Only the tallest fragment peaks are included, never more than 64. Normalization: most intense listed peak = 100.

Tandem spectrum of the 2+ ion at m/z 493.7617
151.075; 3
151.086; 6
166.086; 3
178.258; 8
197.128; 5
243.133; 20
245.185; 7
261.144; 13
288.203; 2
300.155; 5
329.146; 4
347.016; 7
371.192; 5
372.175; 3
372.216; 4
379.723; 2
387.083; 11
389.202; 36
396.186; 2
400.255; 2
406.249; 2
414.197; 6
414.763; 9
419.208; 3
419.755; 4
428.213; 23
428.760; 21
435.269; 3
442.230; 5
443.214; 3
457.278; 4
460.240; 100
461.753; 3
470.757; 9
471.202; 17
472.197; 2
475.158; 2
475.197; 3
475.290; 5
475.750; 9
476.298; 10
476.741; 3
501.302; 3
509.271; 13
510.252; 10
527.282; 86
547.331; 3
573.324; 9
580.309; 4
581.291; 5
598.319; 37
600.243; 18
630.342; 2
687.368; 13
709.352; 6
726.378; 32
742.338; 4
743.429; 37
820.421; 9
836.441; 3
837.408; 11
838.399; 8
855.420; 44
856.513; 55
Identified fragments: 261.144 y2 | 389.202 y3 | 460.240 y4 | 573.324 y5 | 687.368 y6 | 300.155 b3 | 414.197 b4 | 527.282 b5 | 598.319 b6 | 726.378 b7 | 855.420 b8 | 243.133 y2-H2O | 371.192 y3-H2O | 372.175 y3-NH3 | 442.230 y4-H2O | 443.214 y4-NH3 | 396.186 b4-H2O | 509.271 b5-H2O | 510.252 b5-NH3 | 580.309 b6-H2O | 581.291 b6-NH3 | 709.352 b7-NH3 | 837.408 b8-H2O | 838.399 b8-NH3 | 329.146 internal AQE
ID: EAVNIAQEI [0.99]
PTMs: none
Formula: C42H71N11O16
Monoisotopic mass: 985.5080 Da
Explained intensity: 59%
Protein match: Immunoglobulin superfamily containing leucine-rich repeat protein 2 (ISLR2, Q6UXK2)
Taxon: Homo sapiens
Residues the ladder does not order: E1-V3

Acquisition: Derived from Homo sapiens. Measurement was carried out with no protease digestion. Tandem mass spectra were obtained on Orbitrap Fusion Lumos by means of CID fragmentation.